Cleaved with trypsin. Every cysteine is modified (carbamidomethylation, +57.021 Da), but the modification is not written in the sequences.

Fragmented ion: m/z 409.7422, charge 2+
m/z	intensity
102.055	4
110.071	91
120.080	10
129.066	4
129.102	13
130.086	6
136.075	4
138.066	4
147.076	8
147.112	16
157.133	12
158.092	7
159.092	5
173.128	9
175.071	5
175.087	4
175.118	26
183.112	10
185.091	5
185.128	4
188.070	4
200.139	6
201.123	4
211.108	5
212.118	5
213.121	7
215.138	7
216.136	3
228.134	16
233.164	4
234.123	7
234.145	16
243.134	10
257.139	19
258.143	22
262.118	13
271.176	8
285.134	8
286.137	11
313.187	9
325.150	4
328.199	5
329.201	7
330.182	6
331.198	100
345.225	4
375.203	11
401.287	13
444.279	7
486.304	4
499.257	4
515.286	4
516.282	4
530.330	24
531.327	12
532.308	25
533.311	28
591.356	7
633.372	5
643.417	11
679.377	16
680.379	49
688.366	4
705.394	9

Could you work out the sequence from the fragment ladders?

Taking the precursor at m/z 409.7422 with its charge of 2+, we get a neutral mass of 817.470 Da.

In the y series, reading runs from the C-terminus and begins at water plus a proton (19.018):
y1 147.112: +128.094 = K
y2 234.145: +87.033 = S
y3 331.198: +97.053 = P
y4 444.279: +113.081 = L/I
y5 591.356: +147.077 = F
y6 705.394: +114.038 = N
Taking the last y ion from MH+ leaves 113.08 = L/I

b fragments, read from the N-terminus, starting with one proton (1.007):
b2 228.134: +227.127 = a gap consistent with A + R, or L/I + N, or Q + V
b3 375.203: +147.069 = F

Calculated mass 817.470 Da; matched peptide INFIPSK. The steps do not tell L from I, so the letters chosen there are not shown by the ladders.

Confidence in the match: almost certain, 99%
Explained peaks:
ion	m/z
y1	147.112
y2	234.145
y3	331.198
y4	444.279
y5	591.356
y6	705.394
b2	228.134
b3	375.203
y1-18	129.102
y1-17	130.086
y2-18	216.136
y3-18	313.187
y6-17	688.366
b2-17	211.108
a2	200.139
imm F	120.080